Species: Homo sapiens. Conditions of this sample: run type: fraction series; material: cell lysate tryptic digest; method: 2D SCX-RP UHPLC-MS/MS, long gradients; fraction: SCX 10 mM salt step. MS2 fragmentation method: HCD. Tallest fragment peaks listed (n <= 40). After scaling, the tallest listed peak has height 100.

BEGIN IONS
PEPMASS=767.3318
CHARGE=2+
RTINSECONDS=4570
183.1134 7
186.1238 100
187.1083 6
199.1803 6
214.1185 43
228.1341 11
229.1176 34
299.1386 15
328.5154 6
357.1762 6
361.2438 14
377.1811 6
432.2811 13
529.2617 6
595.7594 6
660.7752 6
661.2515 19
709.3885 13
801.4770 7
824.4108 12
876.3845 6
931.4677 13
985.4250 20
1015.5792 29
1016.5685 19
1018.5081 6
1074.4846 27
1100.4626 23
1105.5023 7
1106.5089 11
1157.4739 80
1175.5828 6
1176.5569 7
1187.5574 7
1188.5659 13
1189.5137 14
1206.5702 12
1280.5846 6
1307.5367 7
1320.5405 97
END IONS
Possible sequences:
1) NVYGDC(cam)DN(deam)YATLK: near certain, 99%
Chemical formula: C65H96N16O25S
Explained intensity: 54%
Organism: Homo sapiens
Measured neutral mass: 1532.649 Da
Annotation:
mz,ion
186.12,a2
214.12,b2
361.24,y3
377.18,b3
432.28,y4
660.78,y11++
985.43,y8
1100.46,y9
1157.47,y10
1320.54,y11